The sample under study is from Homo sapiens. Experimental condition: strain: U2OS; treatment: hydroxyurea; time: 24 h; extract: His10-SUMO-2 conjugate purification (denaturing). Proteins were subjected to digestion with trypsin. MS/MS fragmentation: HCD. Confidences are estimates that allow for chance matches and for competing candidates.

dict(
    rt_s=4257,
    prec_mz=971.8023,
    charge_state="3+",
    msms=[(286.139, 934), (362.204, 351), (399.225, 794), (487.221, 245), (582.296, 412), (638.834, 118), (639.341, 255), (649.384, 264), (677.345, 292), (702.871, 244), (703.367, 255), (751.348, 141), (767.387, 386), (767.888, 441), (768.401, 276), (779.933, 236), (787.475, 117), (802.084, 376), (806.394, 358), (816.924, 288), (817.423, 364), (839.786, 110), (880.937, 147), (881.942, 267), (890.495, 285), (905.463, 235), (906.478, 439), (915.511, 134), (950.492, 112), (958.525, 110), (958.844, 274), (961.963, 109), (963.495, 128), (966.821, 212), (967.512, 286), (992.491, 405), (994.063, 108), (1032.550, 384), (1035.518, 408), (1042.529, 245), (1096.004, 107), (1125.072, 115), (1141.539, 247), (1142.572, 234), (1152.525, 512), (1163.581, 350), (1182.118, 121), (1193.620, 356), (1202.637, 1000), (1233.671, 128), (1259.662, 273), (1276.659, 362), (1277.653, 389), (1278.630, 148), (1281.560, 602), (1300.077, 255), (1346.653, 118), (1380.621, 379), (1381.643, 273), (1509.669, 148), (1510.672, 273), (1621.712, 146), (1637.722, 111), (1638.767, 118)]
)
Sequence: HRELIQEEQIQEVEC[Carbamidomethyl]SVESEVSQK
Estimated confidence: almost certain
Modifications: carbamidomethylation on C15; Elemental formula: C120H197N35O47S; Precursor mass error: +1.0 ppm; Share of listed intensity explained: 46%; Cleavages seen: 14 of 23; Order taken from the database: H1-I5, Q6-E7, S19-V21, S22-K24
Matched peaks: 362.204 y3; 582.296 b9^2+; 638.834 b10^2+; 649.384 b5; 677.345 y6; 702.871 b11^2+; 703.367 b11^2+ M+1; 767.387 b12^2+; 767.888 b12^2+ M+1; 806.394 y7; 816.924 b13^2+; 817.423 b13^2+ M+1; 905.463 y8; 906.478 b7; 992.491 y9; 1035.518 b8; 1152.525 y10; 1163.581 b9; 1259.662 b10-17; 1276.659 b10; 1277.653 b10 M+1; 1281.560 y11; 1380.621 y12; 1509.669 y13; 1637.722 y14